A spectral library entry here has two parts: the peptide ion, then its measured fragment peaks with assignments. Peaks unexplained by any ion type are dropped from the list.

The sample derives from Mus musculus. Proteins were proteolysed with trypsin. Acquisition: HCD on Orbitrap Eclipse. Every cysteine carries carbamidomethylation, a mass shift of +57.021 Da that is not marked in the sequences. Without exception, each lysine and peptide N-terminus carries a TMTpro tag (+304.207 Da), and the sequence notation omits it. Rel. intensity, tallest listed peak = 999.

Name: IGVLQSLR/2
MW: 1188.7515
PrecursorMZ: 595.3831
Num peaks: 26
158.092 252 y1-NH3+
175.119 919 y1+
270.182 96 int. GVL
271.177 215 y2-NH3+
288.203 141 y2+
305.215 363 whole tag
311.172 71 int. LQS-H2O
329.182 91 int. LQS
358.209 187 y3-NH3+
375.235 204 y3+
390.304 278 a1+
418.299 524 b1+
475.320 349 b2+
486.269 72 y4-NH3+
503.293 127 y4+
546.394 204 a3+
574.389 999 b3+
586.377 69 prec-H2O++
616.378 136 y5+
687.473 545 b4+
715.447 76 y6+
755.441 69 y7-NH3+
772.468 784 y7+
815.532 261 b5+
884.554 149 b6-H2O+
902.563 220 b6+
How sure: 99%